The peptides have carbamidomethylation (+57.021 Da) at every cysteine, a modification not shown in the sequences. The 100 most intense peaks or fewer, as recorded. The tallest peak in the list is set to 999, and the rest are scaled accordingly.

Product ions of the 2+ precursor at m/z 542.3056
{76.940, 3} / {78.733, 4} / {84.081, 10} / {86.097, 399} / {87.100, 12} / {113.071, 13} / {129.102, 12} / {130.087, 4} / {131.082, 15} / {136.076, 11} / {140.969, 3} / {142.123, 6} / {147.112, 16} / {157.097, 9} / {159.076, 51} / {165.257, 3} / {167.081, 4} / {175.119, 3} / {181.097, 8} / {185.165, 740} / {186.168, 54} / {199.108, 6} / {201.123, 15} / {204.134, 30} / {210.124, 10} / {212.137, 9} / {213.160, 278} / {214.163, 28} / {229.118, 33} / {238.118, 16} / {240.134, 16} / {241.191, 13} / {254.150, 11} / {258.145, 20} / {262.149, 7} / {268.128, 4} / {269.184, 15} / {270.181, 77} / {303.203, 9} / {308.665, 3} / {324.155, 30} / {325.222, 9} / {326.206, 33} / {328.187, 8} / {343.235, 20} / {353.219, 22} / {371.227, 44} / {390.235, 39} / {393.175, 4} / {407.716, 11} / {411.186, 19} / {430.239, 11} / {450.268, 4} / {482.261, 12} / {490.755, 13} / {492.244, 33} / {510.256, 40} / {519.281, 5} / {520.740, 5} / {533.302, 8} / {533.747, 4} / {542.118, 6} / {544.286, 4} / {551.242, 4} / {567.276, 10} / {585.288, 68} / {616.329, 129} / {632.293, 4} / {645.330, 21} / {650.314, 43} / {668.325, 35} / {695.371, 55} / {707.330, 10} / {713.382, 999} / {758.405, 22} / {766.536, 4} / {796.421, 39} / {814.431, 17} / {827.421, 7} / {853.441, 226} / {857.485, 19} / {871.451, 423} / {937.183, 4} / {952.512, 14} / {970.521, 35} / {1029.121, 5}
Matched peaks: y1 at 147.112; y2 at 204.134; y3 at 303.203; y4 at 390.235; y5 at 519.281; y6 at 616.329; y6(2+) at 308.665; y7 at 713.382; y8 at 814.431; y8(2+) at 407.716; y9 at 871.451; y10 at 970.521; b2 at 213.160; b3 at 270.181; b4 at 371.227; y1-H2O at 129.102; y1-NH3 at 130.087; y7-H2O at 695.371; y8-H2O at 796.421; y9-H2O at 853.441; y10-H2O at 952.512; b4-H2O at 353.219; b5-H2O at 450.268; a2 at 185.165; a4 at 343.235; prec-H2O(2+) at 533.302; GT-CO internal at 131.082; VG internal at 157.097; GT internal at 159.076; TP-H2O internal at 181.097; TP internal at 199.108; VGT-H2O internal at 240.134; VGT internal at 258.145; PPE internal at 324.155; PPES internal at 411.186; PPESV internal at 510.256; PPESVG internal at 567.276; K-NH3 immonium at 84.081; L/I immonium at 86.097; L/I immonium 13C at 87.100; a2 13C at 186.168; b2 13C at 214.163
Putative peptide: LVGTPPESVGK
How sure: almost certain, 99%
Could also be: nothing close
PTMs: none
Formula: C48H82N12O16
Share of listed intensity explained: 87%

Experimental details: Taxon: Flavobacterium johnsoniae. The sample: strain: CJ1827 (streptomycin-resistant derivative of ATCC 17061); material: cell lysate; medium: Casitone Yeast Extract (CYE); extract: anti-GFP co-immunoprecipitation after DSSO cross-linking. The sample was digested using trypsin. The measurements were made on Q Exactive Plus. Note that fragments of known charge are reported as if singly charged.